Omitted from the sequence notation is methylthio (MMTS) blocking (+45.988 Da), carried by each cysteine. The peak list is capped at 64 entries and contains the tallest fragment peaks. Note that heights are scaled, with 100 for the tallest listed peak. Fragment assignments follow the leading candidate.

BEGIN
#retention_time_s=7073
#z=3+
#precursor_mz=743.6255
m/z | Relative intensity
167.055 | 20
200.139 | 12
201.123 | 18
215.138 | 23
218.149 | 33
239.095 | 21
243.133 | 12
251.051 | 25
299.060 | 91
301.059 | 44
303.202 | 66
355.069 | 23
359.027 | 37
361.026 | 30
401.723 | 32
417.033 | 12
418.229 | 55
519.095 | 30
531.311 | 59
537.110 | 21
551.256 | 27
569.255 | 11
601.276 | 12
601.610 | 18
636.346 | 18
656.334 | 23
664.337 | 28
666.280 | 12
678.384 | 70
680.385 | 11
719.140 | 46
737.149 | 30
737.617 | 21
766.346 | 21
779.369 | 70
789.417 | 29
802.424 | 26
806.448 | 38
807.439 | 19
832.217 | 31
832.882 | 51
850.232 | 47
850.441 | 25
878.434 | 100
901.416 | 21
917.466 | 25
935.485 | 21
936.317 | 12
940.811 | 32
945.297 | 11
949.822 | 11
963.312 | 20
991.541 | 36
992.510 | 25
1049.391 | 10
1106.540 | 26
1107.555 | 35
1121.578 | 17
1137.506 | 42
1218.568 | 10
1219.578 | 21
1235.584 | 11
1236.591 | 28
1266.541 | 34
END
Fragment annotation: nothing assigned
Rank 1: none found

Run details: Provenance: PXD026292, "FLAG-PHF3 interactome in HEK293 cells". Organism of origin: Homo sapiens. Conditions of this sample: strain: HEK293T; material: cells (anti-FLAG immunoprecipitate); time: 48 h after transfection; extract: glycine eluate, trypsin digest. The digestion used trypsin. Fragmentation by HCD; spectra measured on Q Exactive.